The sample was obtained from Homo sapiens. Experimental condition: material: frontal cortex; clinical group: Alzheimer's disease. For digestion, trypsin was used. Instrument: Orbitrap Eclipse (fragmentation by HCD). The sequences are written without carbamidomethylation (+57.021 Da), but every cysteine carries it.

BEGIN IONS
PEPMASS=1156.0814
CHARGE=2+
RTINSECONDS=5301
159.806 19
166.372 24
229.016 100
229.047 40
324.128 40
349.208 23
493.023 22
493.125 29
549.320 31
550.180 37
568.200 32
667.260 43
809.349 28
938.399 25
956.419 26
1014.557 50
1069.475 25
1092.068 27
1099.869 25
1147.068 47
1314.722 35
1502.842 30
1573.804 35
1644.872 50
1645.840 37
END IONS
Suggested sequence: EGHEDVAAFLLDHGASLSITTK
Estimated confidence: 90%
Monoisotopic mass: 2310.1492 Da | Mass error: -0.4 ppm | Intensity explained: 55% | Bond coverage: 9 of 21 | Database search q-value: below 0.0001 | Measured neutral mass: 2310.148 Da
Interpreted peaks: 324.13 b3, 349.21 y3, 549.32 y5, 550.18 b5-18, 568.20 b5, 667.26 b6, 809.35 b8, 938.40 b9-18, 956.42 b9, 1014.56 y10, 1069.48 b10, 1147.07 parent-18(2+), 1502.84 y14, 1644.87 y16